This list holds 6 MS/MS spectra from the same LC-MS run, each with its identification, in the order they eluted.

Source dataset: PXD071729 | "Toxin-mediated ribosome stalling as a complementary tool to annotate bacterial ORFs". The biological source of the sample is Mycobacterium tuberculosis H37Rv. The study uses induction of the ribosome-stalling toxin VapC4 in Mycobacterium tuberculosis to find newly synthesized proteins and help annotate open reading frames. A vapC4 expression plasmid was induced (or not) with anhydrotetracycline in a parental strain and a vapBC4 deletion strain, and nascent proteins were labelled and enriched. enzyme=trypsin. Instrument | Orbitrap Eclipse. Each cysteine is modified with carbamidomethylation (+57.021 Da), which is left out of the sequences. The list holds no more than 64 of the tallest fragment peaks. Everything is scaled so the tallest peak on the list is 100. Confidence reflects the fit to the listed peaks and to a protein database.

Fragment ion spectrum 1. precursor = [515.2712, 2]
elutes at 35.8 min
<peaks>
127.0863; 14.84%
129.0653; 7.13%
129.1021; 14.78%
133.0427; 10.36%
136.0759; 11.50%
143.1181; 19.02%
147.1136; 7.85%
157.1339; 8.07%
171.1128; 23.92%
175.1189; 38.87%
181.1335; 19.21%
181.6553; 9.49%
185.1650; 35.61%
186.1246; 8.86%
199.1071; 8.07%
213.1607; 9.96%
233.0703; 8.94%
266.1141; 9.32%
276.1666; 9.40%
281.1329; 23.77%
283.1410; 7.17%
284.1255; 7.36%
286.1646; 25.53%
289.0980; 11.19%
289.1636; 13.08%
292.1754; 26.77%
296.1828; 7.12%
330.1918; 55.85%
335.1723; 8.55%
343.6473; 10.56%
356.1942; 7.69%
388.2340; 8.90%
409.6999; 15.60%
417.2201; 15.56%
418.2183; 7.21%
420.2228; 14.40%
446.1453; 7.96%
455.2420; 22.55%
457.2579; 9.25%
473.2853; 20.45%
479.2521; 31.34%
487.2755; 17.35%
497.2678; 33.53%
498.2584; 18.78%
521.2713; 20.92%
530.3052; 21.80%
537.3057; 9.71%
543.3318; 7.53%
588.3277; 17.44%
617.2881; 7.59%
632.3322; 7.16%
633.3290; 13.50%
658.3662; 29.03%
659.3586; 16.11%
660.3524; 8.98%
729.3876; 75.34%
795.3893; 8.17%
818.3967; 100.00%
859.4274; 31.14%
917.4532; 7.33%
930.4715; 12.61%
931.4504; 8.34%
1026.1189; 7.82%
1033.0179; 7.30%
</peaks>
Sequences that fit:
* VAEAADLGQR	0.90
Precursor error: +2.7 ppm
Protein match: Uncharacterized protein Rv1128c (Rv1128c, P9WM57)
Organism: Mycobacterium tuberculosis
Measured neutral mass: 1028.528 Da
Residues the ladder does not order: E3-A4, A5-D6, L7-Q9
Peak annotations:
175.1189	y1
473.2853	y4
659.3586	y6
859.4274	y8
930.4715	y9
171.1128	b2
143.1181	a2
Further peaks fit a co-eluting peptide: LVCQIQNR, charge 2, m/z 515.78; its peaks: b2 213.1607, y2 289.1636, y3 417.2201, y4 530.3052, y5 658.3662, y6 818.3967

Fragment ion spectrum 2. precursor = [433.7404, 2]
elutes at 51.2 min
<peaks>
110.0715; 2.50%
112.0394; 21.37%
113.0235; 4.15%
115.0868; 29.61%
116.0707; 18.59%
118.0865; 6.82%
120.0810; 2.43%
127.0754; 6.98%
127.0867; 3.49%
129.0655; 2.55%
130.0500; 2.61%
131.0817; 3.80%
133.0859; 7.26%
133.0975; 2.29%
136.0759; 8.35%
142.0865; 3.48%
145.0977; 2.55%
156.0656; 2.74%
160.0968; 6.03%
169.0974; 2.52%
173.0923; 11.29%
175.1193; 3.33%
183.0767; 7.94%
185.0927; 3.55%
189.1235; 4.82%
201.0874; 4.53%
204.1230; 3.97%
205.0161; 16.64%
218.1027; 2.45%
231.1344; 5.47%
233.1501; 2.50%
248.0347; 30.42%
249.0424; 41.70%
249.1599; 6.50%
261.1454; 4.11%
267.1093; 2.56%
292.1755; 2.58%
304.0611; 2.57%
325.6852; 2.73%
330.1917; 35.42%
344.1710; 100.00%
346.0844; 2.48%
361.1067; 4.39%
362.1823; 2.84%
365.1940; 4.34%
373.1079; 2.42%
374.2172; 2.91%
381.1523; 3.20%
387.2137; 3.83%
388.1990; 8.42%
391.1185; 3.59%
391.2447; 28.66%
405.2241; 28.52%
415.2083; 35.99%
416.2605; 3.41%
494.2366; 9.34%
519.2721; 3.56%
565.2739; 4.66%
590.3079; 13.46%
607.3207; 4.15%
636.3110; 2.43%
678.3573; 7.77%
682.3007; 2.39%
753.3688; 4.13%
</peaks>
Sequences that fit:
* LNHELAAV	0.90
Precursor error: +0.6 ppm
Protein match: CRISPR system Cms endoribonuclease Csm3 (csm3, P9WJF9)
Organism: Mycobacterium tuberculosis
Measured neutral mass: 865.466 Da
Residues the ladder does not order: L1-H3
Peak annotations:
118.0865	y1
189.1235	y2
365.1940	b3
494.2366	b4
607.3207	b5
678.3573	b6
110.0715	H immonium

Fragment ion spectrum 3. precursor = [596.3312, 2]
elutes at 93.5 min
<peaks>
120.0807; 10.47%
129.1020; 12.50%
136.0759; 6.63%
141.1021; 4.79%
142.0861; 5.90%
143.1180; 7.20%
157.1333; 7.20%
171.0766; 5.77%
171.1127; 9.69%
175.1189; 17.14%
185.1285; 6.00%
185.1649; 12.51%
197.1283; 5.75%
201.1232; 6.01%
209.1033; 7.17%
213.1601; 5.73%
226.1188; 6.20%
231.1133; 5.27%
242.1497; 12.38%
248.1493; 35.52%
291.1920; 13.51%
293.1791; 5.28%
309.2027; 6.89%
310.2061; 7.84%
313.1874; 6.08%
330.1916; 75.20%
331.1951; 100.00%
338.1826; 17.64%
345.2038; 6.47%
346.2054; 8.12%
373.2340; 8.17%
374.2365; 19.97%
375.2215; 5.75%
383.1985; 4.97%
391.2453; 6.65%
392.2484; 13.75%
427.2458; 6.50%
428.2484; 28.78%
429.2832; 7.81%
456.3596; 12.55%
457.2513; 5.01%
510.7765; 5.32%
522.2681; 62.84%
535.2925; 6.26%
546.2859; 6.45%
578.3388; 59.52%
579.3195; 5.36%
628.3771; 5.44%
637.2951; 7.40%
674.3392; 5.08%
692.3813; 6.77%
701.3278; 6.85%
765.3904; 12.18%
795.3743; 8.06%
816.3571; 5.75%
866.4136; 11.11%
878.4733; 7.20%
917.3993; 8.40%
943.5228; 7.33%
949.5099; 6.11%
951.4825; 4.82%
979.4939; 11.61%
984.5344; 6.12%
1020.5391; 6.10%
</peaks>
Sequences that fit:
* VAAALKDPSYR selected as M+1	0.90
Measured neutral mass: 1190.648 Da (M+1 peak)
Residues the ladder does not order: V1-A2, P8-S9
Peak annotations:
175.1189	y1
338.1826	y2
522.2681	y4
637.2951	y5
765.3904	y6
383.1985	y6++
878.4733	y7
949.5099	y8
1020.5391	y9
510.7765	y9++
171.1127	b2
242.1497	b3
313.1874	b4
427.2458	b9++
143.1180	a2
428.2484	int. ALKD
136.0759	Y immonium

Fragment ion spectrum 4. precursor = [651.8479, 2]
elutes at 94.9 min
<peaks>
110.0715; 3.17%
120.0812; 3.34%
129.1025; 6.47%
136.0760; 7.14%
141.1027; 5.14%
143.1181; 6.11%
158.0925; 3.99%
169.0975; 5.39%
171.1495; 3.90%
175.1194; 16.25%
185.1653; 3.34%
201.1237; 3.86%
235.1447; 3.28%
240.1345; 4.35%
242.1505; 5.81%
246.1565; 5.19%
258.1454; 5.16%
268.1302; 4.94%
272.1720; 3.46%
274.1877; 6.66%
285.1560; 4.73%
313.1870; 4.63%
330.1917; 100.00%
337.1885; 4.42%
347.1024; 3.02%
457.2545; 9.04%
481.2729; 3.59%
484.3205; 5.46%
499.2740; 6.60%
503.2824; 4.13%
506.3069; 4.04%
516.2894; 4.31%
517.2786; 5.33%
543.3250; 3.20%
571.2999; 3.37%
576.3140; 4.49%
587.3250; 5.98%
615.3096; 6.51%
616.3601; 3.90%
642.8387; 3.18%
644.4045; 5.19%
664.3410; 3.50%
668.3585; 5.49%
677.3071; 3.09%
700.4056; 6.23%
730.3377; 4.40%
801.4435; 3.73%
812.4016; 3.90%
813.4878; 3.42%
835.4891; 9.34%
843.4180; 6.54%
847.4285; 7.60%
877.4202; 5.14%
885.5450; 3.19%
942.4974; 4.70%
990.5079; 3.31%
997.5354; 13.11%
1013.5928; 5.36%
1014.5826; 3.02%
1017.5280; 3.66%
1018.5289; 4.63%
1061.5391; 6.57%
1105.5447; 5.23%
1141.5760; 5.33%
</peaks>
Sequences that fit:
* IQAISLGCVDAR	0.90
Precursor error: +3.9 ppm
Protein match: tRNA(Ile)-lysidine synthase (tilS, P9WG53)
Organism: Mycobacterium tuberculosis
Measured neutral mass: 1301.681 Da
Residues the ladder does not order: I1-Q2, S5-L6, G7-D10
Peak annotations:
175.1194	y1
246.1565	y2
677.3071	y6
877.4202	y8
990.5079	y9
1061.5391	y10
242.1505	b2
313.1870	b3
158.0925	y1-NH3
642.8387	precursor-H2O++

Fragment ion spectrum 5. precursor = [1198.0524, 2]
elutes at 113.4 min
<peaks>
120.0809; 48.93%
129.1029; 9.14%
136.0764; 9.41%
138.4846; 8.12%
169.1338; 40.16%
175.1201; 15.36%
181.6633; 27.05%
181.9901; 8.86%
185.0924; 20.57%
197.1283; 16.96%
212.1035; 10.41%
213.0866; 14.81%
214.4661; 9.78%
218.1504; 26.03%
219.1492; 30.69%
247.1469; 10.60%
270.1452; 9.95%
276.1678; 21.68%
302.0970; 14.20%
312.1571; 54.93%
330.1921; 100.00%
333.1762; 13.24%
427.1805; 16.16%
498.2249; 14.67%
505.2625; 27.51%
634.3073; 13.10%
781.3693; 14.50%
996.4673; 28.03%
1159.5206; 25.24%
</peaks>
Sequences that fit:
* FVDPVDGETYLYSQFETADAK	0.90
Precursor error: -0.0 ppm
Protein match: Aminopeptidase N (pepN, L7N655)
Organism: Mycobacterium tuberculosis
Measured neutral mass: 2394.090 Da
Residues the ladder does not order: F1-V2, D3-L11, S13-Q14, T17-A18, A20-K21
Peak annotations:
218.1504	y2
333.1762	y3
505.2625	y5
634.3073	y6
781.3693	y7
996.4673	y9
1159.5206	y10
247.1469	b2
129.1029	y1-H2O
219.1492	a2
302.0970	int. DGE
312.1571	int. VDP
427.1805	int. DPVD
120.0809	F immonium
136.0764	Y immonium

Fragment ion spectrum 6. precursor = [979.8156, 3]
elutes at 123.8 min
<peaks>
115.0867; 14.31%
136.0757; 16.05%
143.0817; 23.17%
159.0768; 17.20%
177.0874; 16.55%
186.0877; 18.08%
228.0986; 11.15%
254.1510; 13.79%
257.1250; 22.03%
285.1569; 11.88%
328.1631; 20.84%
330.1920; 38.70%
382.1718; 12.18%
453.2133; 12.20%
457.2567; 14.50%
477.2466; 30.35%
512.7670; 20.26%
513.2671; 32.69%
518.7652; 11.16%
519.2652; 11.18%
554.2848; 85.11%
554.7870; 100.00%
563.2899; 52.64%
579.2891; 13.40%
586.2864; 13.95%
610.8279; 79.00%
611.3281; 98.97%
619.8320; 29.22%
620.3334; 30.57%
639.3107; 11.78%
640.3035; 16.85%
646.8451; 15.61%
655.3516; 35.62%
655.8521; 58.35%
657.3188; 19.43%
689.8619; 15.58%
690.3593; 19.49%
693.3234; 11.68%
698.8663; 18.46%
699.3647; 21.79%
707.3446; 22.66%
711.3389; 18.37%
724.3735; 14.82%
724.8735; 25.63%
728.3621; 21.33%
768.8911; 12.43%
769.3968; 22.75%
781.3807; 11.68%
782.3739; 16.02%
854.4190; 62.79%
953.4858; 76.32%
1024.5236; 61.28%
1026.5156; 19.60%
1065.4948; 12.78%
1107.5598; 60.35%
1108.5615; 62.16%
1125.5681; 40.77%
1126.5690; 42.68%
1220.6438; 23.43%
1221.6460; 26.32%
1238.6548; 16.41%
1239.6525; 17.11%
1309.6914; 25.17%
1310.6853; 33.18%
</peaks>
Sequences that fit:
* AAAIHDQFVATLASSASSYAATEVANAAAAS	0.90
Precursor error: +3.3 ppm
Protein match: PE family protein PE13 (PE13, Q79FR3)
Organism: Mycobacterium tuberculosis
Measured neutral mass: 2936.425 Da
Residues the ladder does not order: A3-D6, S15-A29, A30-S31
Peak annotations:
177.0874	y2
143.0817	b2
579.2891	b6
707.3446	b7
854.4190	b8
953.4858	b9
477.2466	b9++
1024.5236	b10
512.7670	b10++
1125.5681	b11
563.2899	b11++
1238.6548	b12
619.8320	b12++
1309.6914	b13
655.3516	b13++
698.8663	b14++
159.0768	y2-H2O
657.3188	y8-NH3
1107.5598	b11-H2O
554.2848	b11-H2O++
1220.6438	b12-H2O
610.8279	b12-H2O++
689.8619	b14-H2O++
690.3593	b14-NH3++
768.8911	b16-H2O++
115.0867	a2
186.0877	int. AN
257.1250	int. ANA
285.1569	int. VAN
328.1631	int. ANAA
136.0757	Y immonium
554.7870	b11-H2O++ M+1
611.3281	b12-H2O++ M+1
620.3334	b12++ M+1
699.3647	b14++ M+1
769.3968	b16-H2O++ M+1
1108.5615	b11-H2O M+1
1126.5690	b11 M+1
1221.6460	b12-H2O M+1
1239.6525	b12 M+1
1310.6853	b13 M+1